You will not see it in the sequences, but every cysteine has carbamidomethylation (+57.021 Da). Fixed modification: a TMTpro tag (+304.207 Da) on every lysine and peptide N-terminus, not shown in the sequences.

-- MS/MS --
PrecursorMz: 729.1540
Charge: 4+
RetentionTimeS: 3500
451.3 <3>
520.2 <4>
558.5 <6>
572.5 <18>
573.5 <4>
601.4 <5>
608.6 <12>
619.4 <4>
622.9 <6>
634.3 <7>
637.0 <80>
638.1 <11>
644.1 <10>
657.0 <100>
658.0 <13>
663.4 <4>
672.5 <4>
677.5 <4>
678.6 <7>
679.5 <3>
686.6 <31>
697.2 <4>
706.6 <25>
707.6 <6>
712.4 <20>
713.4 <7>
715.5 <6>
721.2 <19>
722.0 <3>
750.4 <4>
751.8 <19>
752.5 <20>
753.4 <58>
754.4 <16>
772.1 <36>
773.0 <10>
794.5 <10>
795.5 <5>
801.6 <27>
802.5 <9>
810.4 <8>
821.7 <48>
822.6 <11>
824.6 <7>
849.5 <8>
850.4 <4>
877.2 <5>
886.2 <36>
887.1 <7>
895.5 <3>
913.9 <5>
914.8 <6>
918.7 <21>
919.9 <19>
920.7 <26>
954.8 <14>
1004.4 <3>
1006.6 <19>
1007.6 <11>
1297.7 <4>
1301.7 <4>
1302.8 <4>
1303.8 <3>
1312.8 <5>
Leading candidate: GLYDGPVHEVMVPAKPGSGAPAR, 0.99
Mods: only the fixed ones
Theoretical neutral mass: 2912.5828 Da
Precursor mass error: +1.4 ppm
Intensity explained: 67%
Cleavages seen: 12 of 22
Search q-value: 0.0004
Taxon: Homo sapiens
Assignments: 558.5 y6, 712.4 y8 +PG, 608.6 y10²⁺ +AK, 1312.8 y11 +P, 657.0 y11²⁺, 706.6 y12²⁺ +V, 772.1 y13²⁺ +M, 821.7 y14²⁺ +V, 886.2 y15²⁺ +E, 954.8 y16²⁺ +H, 1004.4 y17²⁺ +V, 721.2 y19³⁺ +GP, 753.4 b4, 810.4 b5 +G, 1006.6 b7 +PV, 572.5 b8²⁺ +H, 686.6 b10²⁺ +EV, 751.8 b11²⁺ +M, 801.6 b12²⁺ +V, 637.0 b9²⁺ or y16³⁺, 713.4 y8 13C, 754.4 b4 13C, 1007.6 b7 13C

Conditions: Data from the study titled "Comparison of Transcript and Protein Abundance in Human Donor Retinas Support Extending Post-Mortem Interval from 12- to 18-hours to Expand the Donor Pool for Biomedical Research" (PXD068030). This one is from Homo sapiens. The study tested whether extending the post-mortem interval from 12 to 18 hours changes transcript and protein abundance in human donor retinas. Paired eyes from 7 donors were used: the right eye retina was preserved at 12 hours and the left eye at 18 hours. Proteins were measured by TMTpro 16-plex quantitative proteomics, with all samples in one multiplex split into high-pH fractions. The sample: material: retina (macular punch inferior to fovea); mixed in multiplex: post-mortem interval 12 h and 18 h, 7 donors; fraction: high pH fraction 28% acetonitrile. The proteins were cleaved with trypsin. The instrument was Orbitrap Eclipse, and the fragmentation method was CID. Fragment masses are of low resolution, good to about 0.5 m/z.